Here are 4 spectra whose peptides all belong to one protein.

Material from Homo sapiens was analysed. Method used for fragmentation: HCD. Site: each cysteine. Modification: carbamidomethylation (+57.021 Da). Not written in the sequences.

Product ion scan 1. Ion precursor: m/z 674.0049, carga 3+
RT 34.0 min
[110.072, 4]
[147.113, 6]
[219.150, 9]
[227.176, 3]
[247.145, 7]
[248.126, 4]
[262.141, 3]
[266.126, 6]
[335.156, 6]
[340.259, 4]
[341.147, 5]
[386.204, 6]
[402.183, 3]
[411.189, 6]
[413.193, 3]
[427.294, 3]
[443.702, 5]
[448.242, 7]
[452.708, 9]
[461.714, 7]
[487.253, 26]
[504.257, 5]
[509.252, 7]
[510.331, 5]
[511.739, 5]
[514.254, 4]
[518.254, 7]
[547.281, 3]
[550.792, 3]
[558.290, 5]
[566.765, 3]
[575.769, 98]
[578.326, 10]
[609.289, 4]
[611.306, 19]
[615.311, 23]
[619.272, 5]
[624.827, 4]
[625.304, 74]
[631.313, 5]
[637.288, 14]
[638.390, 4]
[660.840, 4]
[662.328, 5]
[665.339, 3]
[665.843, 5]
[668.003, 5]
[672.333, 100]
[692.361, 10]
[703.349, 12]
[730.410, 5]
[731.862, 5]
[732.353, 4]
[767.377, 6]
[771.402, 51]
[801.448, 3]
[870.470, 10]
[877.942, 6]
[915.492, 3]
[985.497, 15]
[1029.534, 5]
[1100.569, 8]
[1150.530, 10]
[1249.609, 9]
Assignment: AGHFSHPSTIDVVGGAPQDK
ID confidence: confident, 99%
Fragment matches: [(147.113, "y1"), (262.141, "y2"), (487.253, "y4"), (558.290, "y5"), (615.311, "y6"), (672.333, "y7"), (771.402, "y8"), (386.204, "y8++"), (870.470, "y9"), (985.497, "y10"), (692.361, "y14++"), (877.942, "y17++"), (631.313, "y18+++"), (266.126, "b3"), (413.193, "b4"), (637.288, "b6"), (411.189, "b8++"), (461.714, "b9++"), (518.254, "b10++"), (1150.530, "b11"), (575.769, "b11++"), (1249.609, "b12"), (625.304, "b12++"), (703.349, "b14++"), (731.862, "b15++"), (767.377, "b16++"), (619.272, "b6-H2O"), (402.183, "b8-H2O++"), (452.708, "b9-H2O++"), (509.252, "b10-H2O++"), (566.765, "b11-H2O++"), (609.289, "a6"), (668.003, "precursor-H2O+++"), (341.147, "int PQD"), (514.254, "int PSTID"), (110.072, "Imm-H")]

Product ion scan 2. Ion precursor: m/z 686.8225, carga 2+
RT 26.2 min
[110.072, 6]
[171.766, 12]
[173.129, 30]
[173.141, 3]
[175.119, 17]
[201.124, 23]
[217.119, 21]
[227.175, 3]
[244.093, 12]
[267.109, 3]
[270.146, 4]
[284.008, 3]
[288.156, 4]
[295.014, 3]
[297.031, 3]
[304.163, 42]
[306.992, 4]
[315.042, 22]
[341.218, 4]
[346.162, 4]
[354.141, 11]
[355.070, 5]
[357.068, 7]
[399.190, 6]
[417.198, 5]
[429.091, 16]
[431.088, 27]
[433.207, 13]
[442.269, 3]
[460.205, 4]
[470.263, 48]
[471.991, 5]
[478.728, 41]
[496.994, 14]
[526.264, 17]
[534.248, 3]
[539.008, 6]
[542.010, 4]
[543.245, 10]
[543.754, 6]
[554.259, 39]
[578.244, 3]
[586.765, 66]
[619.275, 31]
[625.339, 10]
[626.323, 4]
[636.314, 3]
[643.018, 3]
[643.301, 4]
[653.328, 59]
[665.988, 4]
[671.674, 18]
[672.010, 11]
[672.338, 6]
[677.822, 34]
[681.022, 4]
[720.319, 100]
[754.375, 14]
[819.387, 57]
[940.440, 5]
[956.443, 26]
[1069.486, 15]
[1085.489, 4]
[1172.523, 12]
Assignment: SLSEHVTGEEER
ID confidence: confident, 99%
Fragment matches: [(175.119, "y1"), (304.163, "y2"), (433.207, "y3"), (619.275, "y5"), (720.319, "y6"), (819.387, "y7"), (956.443, "y8"), (478.728, "y8++"), (1085.489, "y9"), (543.245, "y9++"), (1172.523, "y10"), (586.765, "y10++"), (643.301, "y11++"), (201.124, "b2"), (288.156, "b3"), (417.198, "b4"), (554.259, "b5"), (653.328, "b6"), (754.375, "b7"), (940.440, "b9"), (1069.486, "b10"), (534.248, "y9-H2O++"), (270.146, "b3-H2O"), (399.190, "b4-H2O"), (173.129, "a2"), (526.264, "a5"), (677.822, "precursor-H2O++"), (267.109, "int EH"), (354.141, "int SEH"), (110.072, "Imm-H")]

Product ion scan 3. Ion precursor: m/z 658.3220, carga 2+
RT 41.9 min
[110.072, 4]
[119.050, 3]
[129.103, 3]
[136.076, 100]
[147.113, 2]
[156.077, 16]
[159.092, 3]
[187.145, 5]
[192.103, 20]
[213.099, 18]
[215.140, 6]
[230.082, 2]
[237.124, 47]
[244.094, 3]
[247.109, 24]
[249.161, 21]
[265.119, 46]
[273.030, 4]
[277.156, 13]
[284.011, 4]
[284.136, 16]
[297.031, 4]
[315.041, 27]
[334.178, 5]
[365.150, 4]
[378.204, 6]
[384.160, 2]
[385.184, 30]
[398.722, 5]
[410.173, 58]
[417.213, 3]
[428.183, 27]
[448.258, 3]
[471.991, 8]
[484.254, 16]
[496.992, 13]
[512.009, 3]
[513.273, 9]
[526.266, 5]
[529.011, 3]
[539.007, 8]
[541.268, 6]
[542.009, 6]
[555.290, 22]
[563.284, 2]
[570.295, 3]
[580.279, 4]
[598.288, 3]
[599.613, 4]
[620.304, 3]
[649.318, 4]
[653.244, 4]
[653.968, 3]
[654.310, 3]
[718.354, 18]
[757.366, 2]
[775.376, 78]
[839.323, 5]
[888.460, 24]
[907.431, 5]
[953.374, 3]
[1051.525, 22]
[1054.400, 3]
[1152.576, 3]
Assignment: YTYLGYAVTAGH
ID confidence: confident, 99%
Fragment matches: [(156.077, "y1"), (213.099, "y2"), (284.136, "y3"), (385.184, "y4"), (484.254, "y5"), (555.290, "y6"), (718.354, "y7"), (775.376, "y8"), (888.460, "y9"), (1051.525, "y10"), (526.266, "y10++"), (1152.576, "y11"), (265.119, "b2"), (428.183, "b3"), (541.268, "b4"), (598.288, "b5"), (757.366, "y8-H2O"), (247.109, "b2-H2O"), (410.173, "b3-H2O"), (580.279, "b5-H2O"), (237.124, "a2"), (513.273, "a4"), (570.295, "a5"), (649.318, "precursor-H2O++"), (249.161, "int YL-CO"), (277.156, "int YL"), (334.178, "int YLG"), (378.204, "int TYL"), (110.072, "Imm-H"), (136.076, "Imm-Y")]

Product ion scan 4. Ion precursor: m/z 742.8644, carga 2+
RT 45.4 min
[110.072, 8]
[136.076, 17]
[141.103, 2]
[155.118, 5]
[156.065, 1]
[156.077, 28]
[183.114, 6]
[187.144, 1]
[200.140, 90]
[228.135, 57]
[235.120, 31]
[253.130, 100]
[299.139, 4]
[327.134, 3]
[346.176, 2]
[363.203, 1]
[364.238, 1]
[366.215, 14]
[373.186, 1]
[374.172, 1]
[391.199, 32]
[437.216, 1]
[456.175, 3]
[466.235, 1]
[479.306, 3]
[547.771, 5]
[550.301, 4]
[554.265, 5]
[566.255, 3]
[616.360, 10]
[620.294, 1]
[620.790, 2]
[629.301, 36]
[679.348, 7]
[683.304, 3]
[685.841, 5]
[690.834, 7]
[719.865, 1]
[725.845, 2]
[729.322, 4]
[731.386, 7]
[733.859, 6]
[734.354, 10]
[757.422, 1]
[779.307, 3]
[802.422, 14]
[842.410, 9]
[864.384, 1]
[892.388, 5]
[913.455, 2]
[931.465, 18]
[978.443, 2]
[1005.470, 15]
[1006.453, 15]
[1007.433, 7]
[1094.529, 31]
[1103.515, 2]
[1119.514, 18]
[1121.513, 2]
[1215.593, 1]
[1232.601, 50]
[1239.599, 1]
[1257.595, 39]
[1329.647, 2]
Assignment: NIYYEADHILPH
ID confidence: confident, 99%
Fragment matches: [(156.077, "y1"), (253.130, "y2"), (366.215, "y3"), (616.360, "y5"), (731.386, "y6"), (802.422, "y7"), (931.465, "y8"), (466.235, "y8++"), (1094.529, "y9"), (547.771, "y9++"), (1257.595, "y10"), (629.301, "y10++"), (685.841, "y11++"), (228.135, "b2"), (391.199, "b3"), (554.265, "b4"), (683.304, "b5"), (1119.514, "b9"), (1232.601, "b10"), (1329.647, "b11"), (235.120, "y2-H2O"), (913.455, "y8-H2O"), (620.294, "y10-H2O++"), (373.186, "b3-H2O"), (374.172, "b3-NH3"), (200.140, "a2"), (363.203, "a3"), (733.859, "precursor-H2O++"), (734.354, "precursor-NH3++"), (299.139, "int YY-CO"), (327.134, "int YY"), (364.238, "int HIL"), (437.216, "int ADHI"), (456.175, "int YYE"), (110.072, "Imm-H"), (136.076, "Imm-Y"), (620.790, "y10-H2O++ M+1")]

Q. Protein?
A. Integrin alpha-9 (ITGA9, Q13797).

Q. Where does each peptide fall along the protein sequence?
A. NIYYEADHILPH (148-159), YTYLGYAVTAGH (244-255), AGHFSHPSTIDVVGGAPQDK (253-272), SLSEHVTGEEER (580-591).

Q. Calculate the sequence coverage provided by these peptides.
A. The protein has 1035 residues and they cover 53 of them (5%).